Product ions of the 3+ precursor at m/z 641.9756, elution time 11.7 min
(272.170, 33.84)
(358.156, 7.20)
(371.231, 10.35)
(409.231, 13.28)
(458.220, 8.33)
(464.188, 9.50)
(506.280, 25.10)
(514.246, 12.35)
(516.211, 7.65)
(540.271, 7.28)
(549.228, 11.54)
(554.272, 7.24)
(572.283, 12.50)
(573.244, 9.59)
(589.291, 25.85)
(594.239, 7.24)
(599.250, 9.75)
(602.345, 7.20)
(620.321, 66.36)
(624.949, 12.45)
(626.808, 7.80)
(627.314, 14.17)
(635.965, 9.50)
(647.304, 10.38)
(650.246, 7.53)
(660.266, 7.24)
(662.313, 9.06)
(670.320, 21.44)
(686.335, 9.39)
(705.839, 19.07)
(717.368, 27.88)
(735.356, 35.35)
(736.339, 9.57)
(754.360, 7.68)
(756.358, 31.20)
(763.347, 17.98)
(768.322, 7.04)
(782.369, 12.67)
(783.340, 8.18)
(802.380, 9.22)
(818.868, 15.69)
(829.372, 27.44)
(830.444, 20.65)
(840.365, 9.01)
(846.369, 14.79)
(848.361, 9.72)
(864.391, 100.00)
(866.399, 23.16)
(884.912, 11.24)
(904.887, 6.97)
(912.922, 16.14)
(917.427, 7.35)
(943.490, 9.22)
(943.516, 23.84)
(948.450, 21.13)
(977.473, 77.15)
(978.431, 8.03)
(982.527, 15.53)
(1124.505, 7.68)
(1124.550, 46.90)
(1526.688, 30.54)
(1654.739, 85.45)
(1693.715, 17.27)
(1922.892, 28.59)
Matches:
* VGIEDASQFIEDNPHPR - 0.99
Modifications: none; Molecular formula: C83H126N24O29; Explained intensity: 56%; Bond coverage: 14 of 16; Observed mass: 1922.905 Da; Order taken from the database: G2-I3, P16-R17
Peak identities: 272.170: y(2), 409.231: y(3), 506.280: y(4), 620.321: y(5), 735.356: y(6), 864.391: y(7), 977.473: y(8), 1124.550: y(9), 626.808: y(10)(2+), 670.320: y(11)(2+), 705.839: y(12)(2+), 763.347: y(13)(2+), 1654.739: y(14), 912.922: y(16)(2+), 514.246: b(5), 846.369: y(7)-H2O, 554.272: y(9)-NH3(2+), 754.360: y(13)-H2O(2+), 818.868: y(14)-H2O(2+), 782.369: b(8)-H2O, 783.340: b(8)-NH3, 866.399: b(16)-H2O(2+), 635.965: prec-H2O(3+), 464.188: int. DNPH

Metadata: The sample was sourced from Mus musculus. Recorded for this sample: method: nanoLC-MS/MS, timsTOF Pro. The peptides result from digestion with trypsin.